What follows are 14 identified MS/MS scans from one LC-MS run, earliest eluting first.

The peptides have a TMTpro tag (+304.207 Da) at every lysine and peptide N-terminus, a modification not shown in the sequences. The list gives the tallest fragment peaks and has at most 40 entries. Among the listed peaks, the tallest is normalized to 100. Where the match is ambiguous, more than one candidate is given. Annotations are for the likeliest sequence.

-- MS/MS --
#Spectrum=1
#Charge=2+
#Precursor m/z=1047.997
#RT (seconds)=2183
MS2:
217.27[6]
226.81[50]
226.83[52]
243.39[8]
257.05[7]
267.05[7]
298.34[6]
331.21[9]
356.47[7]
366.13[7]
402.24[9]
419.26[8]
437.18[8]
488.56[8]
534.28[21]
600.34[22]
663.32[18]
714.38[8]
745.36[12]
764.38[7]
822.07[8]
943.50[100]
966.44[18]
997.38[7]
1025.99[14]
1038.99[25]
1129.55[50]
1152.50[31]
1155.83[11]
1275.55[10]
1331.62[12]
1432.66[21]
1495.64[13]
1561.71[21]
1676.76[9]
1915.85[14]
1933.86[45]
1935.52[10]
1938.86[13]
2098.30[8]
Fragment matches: 331.21 = y3 +GVR; 402.24 = y4 +A; 600.34 = y6 +PT; 714.38 = y7 +N; 943.50 = y10 +GTA; 1129.55 = y12 +AD; 1331.62 = y14 +SD; 1432.66 = y15 +T; 1561.71 = y16 +E; 1676.76 = y17 +D; 419.26 = b1 +N; 534.28 = b2 +D; 663.32 = b3 +E; 764.38 = b4 +T; 966.44 = b6 +SD; 1152.50 = b8 +AD; 1495.64 = b12; 1038.99 = parent-H2O^2
Peptide call: NDETSDADGTANPTAGVR
Confidence: 99%
Other candidates: n/a
Elemental formula: C77[13C]7H136N24[15N]2O36
Share of listed intensity explained: 56%

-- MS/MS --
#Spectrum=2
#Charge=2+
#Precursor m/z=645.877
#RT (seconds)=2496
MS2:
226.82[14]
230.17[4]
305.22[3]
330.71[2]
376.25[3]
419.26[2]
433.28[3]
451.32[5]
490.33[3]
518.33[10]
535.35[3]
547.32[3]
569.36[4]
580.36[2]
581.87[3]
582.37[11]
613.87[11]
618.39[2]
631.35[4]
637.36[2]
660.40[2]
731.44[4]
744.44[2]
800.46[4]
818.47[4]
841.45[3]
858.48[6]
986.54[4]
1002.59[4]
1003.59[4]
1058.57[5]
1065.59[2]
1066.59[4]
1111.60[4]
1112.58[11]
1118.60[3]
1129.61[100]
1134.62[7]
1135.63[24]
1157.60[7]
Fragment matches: 631.35 = y6; 744.44 = y7 +I; 858.48 = y8 +N; 433.28 = b1 +Q; 547.32 = b2 +N; 660.40 = b3 +I; 731.44 = b4 +A; 818.47 = b5 +S; 841.45 = y8-NH3; 800.46 = b5-H2O; 637.36 = parent-NH3^2; 305.22 = intact tag
Peptide call: QNIASIQGR
Confidence: 90%
Other candidates: n/a
Elemental formula: C48[13C]7H96N16[15N]2O17
Share of listed intensity explained: 13%

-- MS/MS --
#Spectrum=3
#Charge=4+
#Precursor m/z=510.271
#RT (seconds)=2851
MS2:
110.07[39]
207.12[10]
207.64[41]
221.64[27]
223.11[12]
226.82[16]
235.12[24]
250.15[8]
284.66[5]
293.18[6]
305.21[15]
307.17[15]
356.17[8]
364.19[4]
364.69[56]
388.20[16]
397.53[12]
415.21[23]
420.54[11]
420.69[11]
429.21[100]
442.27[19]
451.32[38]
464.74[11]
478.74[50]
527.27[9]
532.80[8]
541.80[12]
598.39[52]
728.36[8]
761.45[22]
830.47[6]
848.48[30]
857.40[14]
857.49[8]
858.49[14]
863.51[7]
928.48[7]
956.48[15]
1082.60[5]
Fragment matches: 451.32 = y1 +K; 598.39 = y2 +F; 761.45 = y3 +Y; 848.48 = y4 +S; 1082.60 = y6 +PH; 541.80 = y6^2; 442.27 = b1 +H; 221.64 = b1^2; 250.15 = b2^2 +G; 307.17 = b3^2 +N; 728.36 = b4 +D; 364.69 = b4^2; 857.40 = b5 +E; 429.21 = b5^2; 956.48 = b6 +V; 478.74 = b6^2; 527.27 = b7^2 +P; 397.53 = b8^3 +H; 830.47 = y4-H2O; 532.80 = y6-H2O^2; 356.17 = b4-NH3^2; 420.69 = b5-NH3^2; 928.48 = a6; 207.12 = int PH-CO; 235.12 = int PH; 110.07 = immonium H; 305.21 = intact tag
Peptide call: HGNDEVPHSYFK
Confidence: 99%
Other candidates: n/a
Elemental formula: C80[13C]14H138N20[15N]4O26
Share of listed intensity explained: 78%

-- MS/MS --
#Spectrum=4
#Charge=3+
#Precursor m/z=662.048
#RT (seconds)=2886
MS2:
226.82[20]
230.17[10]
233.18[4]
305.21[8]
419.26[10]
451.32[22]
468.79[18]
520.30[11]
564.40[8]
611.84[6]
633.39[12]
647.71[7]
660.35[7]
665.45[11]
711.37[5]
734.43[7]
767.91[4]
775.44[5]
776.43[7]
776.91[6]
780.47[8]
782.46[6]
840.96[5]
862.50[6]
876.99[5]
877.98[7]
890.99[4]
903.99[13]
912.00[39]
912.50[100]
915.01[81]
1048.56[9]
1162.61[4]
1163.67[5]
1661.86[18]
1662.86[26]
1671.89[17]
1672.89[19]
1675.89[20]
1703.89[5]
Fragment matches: 451.32 = y1 +K; 564.40 = y2 +I; 665.45 = y3 +T; 780.47 = y4 +D; 468.79 = y5^2 +R; 419.26 = b1 +N; 520.30 = b2 +T; 633.39 = b3 +L; 734.43 = b4 +T; 862.50 = b5 +Q; 1048.56 = b7 +AD; 660.35 = b9^2 +RD; 305.21 = intact tag
Peptide call: NTLTQADRDTIK
Confidence: 99%
Other candidates: n/a
Elemental formula: C72[13C]14H148N20[15N]4O28
Share of listed intensity explained: 23%

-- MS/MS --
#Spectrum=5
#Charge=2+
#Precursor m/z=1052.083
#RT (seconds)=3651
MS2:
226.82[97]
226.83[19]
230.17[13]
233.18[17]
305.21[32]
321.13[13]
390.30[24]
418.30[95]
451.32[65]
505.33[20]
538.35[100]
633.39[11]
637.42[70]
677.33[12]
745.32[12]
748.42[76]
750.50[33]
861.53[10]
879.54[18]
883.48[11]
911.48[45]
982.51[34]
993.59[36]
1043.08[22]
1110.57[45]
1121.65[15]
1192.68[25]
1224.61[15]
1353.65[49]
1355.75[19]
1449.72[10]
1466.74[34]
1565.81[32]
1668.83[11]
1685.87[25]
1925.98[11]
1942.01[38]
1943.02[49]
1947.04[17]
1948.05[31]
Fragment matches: 451.32 = y1 +K; 538.35 = y2 +S; 637.42 = y3 +V; 750.50 = y4 +I; 879.54 = y5 +E; 993.59 = y6 +N; 1121.65 = y7 +Q; 1192.68 = y8 +A; 1355.75 = y9 +Y; 1685.87 = y12 +SQD; 418.30 = b1 +I; 505.33 = b2 +S; 633.39 = b3 +Q; 748.42 = b4 +D; 911.48 = b5 +Y; 982.51 = b6 +A; 1110.57 = b7 +Q; 1224.61 = b8 +N; 1353.65 = b9 +E; 1466.74 = b10 +I; 1565.81 = b11 +V; 861.53 = y5-H2O; 1668.83 = y12-NH3; 1449.72 = b10-NH3; 390.30 = a1; 883.48 = a5; 1043.08 = parent-H2O^2; 305.21 = intact tag
Peptide call: ISQDYAQNEIVSK
Confidence: 99%
Other candidates: n/a
Elemental formula: C80[13C]14H153N19[15N]4O30
Share of listed intensity explained: 75%

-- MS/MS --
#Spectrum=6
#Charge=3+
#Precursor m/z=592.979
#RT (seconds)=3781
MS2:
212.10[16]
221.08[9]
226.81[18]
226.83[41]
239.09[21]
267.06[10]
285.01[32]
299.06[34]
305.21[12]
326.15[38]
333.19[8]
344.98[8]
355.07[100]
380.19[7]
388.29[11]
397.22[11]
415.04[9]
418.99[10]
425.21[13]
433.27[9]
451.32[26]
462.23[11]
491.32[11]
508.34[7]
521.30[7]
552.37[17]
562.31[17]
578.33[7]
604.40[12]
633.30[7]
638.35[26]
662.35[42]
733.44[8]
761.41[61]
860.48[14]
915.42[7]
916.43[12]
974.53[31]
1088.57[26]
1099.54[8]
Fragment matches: 633.30 = y6; 916.43 = y8 +PW; 491.32 = b2 +SV; 604.40 = b3 +L; 733.44 = b4 +E; 305.21 = intact tag
Peptide call: SVLEQPWQSADGR
Confidence: 90%
Other candidates: n/a
Elemental formula: C71[13C]7H122N20[15N]2O25
Share of listed intensity explained: 8%

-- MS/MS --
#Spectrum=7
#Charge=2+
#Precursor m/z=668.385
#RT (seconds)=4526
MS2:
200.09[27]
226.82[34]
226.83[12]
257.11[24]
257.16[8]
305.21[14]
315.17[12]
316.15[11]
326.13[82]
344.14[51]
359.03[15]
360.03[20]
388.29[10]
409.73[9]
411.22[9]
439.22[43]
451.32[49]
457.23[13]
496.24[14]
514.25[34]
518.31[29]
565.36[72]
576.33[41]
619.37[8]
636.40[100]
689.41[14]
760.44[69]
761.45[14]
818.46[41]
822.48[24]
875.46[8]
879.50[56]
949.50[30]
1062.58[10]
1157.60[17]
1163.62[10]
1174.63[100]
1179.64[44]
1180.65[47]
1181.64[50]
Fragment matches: 518.31 = y4; 760.44 = y6 +IE; 875.46 = y7 +D; 576.33 = b3 +GVD; 689.41 = b4 +I; 818.46 = b5 +E; 949.50 = b6 +M; 1062.58 = b7 +I; 257.16 = y2-NH3; 305.21 = intact tag
Peptide call: GVDIEMIVR
Confidence: 99%
Other candidates: n/a
Elemental formula: C52[13C]7H103N13[15N]2O17S
Share of listed intensity explained: 21%

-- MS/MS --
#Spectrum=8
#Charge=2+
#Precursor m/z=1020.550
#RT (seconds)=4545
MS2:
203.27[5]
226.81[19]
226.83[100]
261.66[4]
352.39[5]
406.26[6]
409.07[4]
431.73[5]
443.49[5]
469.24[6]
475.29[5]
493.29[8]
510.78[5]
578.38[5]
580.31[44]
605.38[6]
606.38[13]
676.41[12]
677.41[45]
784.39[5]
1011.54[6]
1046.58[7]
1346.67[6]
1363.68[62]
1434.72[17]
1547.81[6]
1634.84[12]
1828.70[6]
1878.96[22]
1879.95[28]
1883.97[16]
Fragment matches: 580.31 = y4; 1363.68 = y12; 1434.72 = y13 +A; 1547.81 = y14 +L; 1634.84 = y15 +S; 406.26 = b1 +T; 493.29 = b2 +S; 606.38 = b3 +L; 677.41 = b4 +A; 1046.58 = b8; 475.29 = b2-H2O; 578.38 = a3; 1011.54 = parent-H2O^2; 469.24 = int PGSQV
Peptide call: TSLAPGSQVVTDYLER
Confidence: 90%
Other candidates: n/a
Elemental formula: C83[13C]7H147N21[15N]2O30
Share of listed intensity explained: 49%

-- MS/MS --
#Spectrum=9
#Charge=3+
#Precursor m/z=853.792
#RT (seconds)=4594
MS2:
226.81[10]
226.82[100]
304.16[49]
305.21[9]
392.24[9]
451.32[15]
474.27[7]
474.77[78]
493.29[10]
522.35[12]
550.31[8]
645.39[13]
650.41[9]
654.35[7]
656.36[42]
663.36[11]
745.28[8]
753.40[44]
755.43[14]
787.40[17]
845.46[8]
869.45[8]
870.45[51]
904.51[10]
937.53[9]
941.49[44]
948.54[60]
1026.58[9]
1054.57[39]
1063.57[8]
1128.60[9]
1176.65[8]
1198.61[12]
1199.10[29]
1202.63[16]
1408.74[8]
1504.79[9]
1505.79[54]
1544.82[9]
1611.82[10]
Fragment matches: 304.16 = y2 +ER; 948.54 = y5 +PKD; 474.77 = y5^2; 1063.57 = y6 +D; 1176.65 = y7 +I; 654.35 = y8^2 +M; 1408.74 = y9 +T; 1505.79 = y10 +P; 753.40 = y10^2; 845.46 = y12^2 +AL; 392.24 = b1 +S; 493.29 = b2 +T; 656.36 = b3 +Y; 755.43 = b4 +V; 870.45 = b5 +D; 941.49 = b6 +A; 1054.57 = b7 +L; 1611.82 = b12; 1128.60 = b15^2 +PKD; 1026.58 = a7; 645.39 = int DPK; 305.21 = intact tag
Peptide call: STYVDALPTMIDPKDER
Confidence: 99%
Other candidates: n/a
Elemental formula: C100[13C]14H185N23[15N]4O36S
Share of listed intensity explained: 66%

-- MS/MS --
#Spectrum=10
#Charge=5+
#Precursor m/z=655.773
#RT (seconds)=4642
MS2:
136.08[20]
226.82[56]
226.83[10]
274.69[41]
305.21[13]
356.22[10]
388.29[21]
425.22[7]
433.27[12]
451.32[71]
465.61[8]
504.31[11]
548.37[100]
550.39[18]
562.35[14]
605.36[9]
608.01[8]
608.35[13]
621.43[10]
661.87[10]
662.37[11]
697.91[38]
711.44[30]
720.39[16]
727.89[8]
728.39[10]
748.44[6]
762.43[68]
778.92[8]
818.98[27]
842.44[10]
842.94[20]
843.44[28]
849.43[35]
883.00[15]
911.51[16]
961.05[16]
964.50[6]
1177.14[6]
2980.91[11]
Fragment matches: 451.32 = y1 +K; 548.37 = y2 +P; 274.69 = y2^2; 711.44 = y3 +Y; 356.22 = y3^2; 433.27 = b1 +Q; 504.31 = b2 +A; 605.36 = b3 +T; 720.39 = b4 +D; 849.43 = b5 +E; 697.91 = b7^2 +LK; 762.43 = b8^2 +E; 818.98 = b9^2 +I; 883.00 = b10^2 +Q; 911.51 = b11^2 +G; 961.05 = b12^2 +V; 562.35 = int KE; 136.08 = immonium Y; 305.21 = intact tag
Peptide call: QATDELKEIQGVSTENLVYPK
Confidence: 99%
Other candidates: n/a
Elemental formula: C127[13C]21H243N29[15N]6O46
Share of listed intensity explained: 66%

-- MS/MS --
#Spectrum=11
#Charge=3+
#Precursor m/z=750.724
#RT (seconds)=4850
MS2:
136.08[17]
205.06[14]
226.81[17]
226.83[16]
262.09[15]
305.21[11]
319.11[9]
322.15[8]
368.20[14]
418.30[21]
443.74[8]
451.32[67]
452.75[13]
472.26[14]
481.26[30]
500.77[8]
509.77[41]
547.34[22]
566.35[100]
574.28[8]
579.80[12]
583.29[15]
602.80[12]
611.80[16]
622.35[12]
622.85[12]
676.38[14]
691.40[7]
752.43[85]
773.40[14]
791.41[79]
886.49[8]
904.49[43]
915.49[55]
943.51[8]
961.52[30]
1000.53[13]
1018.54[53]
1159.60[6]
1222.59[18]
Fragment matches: 451.32 = y1 +K; 566.35 = y2 +D; 752.43 = y3 +W; 915.49 = y4 +Y; 418.30 = b1 +I; 547.34 = b2 +E; 676.38 = b3 +E; 791.41 = b4 +D; 904.49 = b5 +L; 961.52 = b6 +G; 1018.54 = b7 +G; 1222.59 = b9 +M(ox)G; 368.20 = y3-NH3^2; 773.40 = b4-H2O; 886.49 = b5-H2O; 943.51 = b6-H2O; 1000.53 = b7-H2O; 205.06 = int GM(ox); 262.09 = int GGM(ox); 319.11 = int GGM(ox)G; 136.08 = immonium Y; 305.21 = intact tag
Peptide call: IEEDLGGM(ox)GLYWDK
Confidence: 99%
Other candidates: n/a
Elemental formula: C89[13C]14H158N18[15N]4O31S
Share of listed intensity explained: 74%

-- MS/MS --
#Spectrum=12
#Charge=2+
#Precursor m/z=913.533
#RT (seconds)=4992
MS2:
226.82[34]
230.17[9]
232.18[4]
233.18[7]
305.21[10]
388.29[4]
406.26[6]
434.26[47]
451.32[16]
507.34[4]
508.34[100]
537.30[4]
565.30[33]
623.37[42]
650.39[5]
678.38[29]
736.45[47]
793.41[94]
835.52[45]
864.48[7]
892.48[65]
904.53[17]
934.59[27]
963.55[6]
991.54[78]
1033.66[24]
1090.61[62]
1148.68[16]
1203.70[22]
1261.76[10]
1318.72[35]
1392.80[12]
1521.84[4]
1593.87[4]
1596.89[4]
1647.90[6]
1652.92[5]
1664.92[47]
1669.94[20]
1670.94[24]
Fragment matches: 451.32 = y1 +K; 508.34 = y2 +G; 623.37 = y3 +D; 736.45 = y4 +I; 835.52 = y5 +V; 934.59 = y6 +V; 1033.66 = y7 +V; 1148.68 = y8 +D; 1261.76 = y9 +L; 1392.80 = y10 +M; 434.26 = b1 +E; 565.30 = b2 +M; 678.38 = b3 +L; 793.41 = b4 +D; 892.48 = b5 +V; 991.54 = b6 +V; 1090.61 = b7 +V; 1203.70 = b8 +I; 1318.72 = b9 +D; 406.26 = a1; 537.30 = a2; 650.39 = a3; 864.48 = a5; 963.55 = a6; 904.53 = parent-H2O^2; 305.21 = intact tag
Peptide call: EMLDVVVIDGK
Confidence: 99%
Other candidates: n/a
Elemental formula: C69[13C]14H142N14[15N]4O24S
Share of listed intensity explained: 83%

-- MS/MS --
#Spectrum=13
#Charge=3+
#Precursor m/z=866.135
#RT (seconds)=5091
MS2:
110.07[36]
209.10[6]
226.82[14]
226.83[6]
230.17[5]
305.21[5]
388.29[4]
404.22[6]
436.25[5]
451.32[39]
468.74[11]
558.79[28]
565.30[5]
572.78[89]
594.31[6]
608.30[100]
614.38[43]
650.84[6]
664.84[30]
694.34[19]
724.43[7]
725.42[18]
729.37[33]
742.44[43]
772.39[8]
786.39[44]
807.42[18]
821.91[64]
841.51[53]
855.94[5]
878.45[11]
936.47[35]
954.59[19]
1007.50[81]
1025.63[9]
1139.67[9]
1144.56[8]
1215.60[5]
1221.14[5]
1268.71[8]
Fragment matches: 451.32 = y1 +K; 614.38 = y2 +Y; 742.44 = y3 +Q; 841.51 = y4 +V; 954.59 = y5 +I; 1025.63 = y6 +A; 1139.67 = y7 +N; 1268.71 = y8 +E; 436.25 = b1 +M; 565.30 = b2 +E; 694.34 = b3 +E; 807.42 = b4 +L; 936.47 = b5 +E; 1007.50 = b6 +A; 1144.56 = b7 +H; 572.78 = b7^2; 1215.60 = b8 +A; 608.30 = b8^2; 664.84 = b9^2 +I; 729.37 = b10^2 +E; 786.39 = b11^2 +N; 821.91 = b12^2 +A; 878.45 = b13^2 +I; 724.43 = y3-H2O; 725.42 = y3-NH3; 209.10 = int AH; 110.07 = immonium H; 305.21 = intact tag
Peptide call: MEELEAHAIENAIVQYK
Confidence: 99%
Other candidates: n/a
Elemental formula: C103[13C]14H188N24[15N]4O35S
Share of listed intensity explained: 89%

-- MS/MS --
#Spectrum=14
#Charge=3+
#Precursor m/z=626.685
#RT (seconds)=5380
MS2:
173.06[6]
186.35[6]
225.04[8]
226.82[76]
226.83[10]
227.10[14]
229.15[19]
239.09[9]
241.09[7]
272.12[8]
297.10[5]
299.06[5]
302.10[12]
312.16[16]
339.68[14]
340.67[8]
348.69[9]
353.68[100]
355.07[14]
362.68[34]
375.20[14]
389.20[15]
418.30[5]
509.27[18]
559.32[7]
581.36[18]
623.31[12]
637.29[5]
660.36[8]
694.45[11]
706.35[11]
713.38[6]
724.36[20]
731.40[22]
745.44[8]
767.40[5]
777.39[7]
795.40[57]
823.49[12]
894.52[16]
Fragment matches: 229.15 = y2 +PI; 418.30 = b1 +L; 581.36 = b2 +Y; 694.45 = b3 +I; 823.49 = b4 +E; 894.52 = b5 +A
Peptide call: LYIEAISEPEVTPI
Confidence: 90%
Other candidates: n/a
Elemental formula: C81[13C]7H141N15[15N]2O27
Share of listed intensity explained: 12%

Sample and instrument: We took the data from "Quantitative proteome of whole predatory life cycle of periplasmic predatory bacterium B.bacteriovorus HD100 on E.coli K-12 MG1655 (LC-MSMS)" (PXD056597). Biological source: Bdellovibrio bacteriovorus HD100. Conditions of this sample: strain: HD100 and K-12 MG1655; material: cell pellet; genotype: wild type; medium: Ca/HEPES buffer. Digestion of the proteins employed trypsin. Instrument for these spectra: Orbitrap Fusion Lumos.